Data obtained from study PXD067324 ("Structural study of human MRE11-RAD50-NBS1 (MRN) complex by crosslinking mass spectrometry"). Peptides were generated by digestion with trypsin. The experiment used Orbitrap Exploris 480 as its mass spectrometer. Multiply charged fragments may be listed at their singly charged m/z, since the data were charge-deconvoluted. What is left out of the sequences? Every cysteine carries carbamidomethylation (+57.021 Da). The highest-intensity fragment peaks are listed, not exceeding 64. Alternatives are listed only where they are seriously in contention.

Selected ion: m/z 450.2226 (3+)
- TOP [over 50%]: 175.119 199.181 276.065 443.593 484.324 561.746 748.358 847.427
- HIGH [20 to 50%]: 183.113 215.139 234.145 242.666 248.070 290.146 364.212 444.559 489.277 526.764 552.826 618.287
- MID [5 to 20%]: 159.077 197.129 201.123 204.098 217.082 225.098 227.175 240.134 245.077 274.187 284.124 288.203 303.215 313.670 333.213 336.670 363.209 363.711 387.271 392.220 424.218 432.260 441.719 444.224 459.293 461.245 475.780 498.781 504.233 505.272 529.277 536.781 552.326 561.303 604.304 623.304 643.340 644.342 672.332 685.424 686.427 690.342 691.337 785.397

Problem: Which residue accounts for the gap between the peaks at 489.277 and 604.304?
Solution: Gap: 115.027 | Match: aspartate (D) | Residue mass: 115.027

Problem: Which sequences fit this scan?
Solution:
1) IIDCVGSDGKER, 99%

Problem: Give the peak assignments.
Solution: 175.12 y1; 199.18 a2; 227.18 b2; 424.22 y8²⁺; 432.26 y3; 489.28 y4; 504.23 y9²⁺; 561.75 y10²⁺; 604.30 y5; 618.29 y11²⁺; 691.34 y6; 748.36 y7; 847.43 y8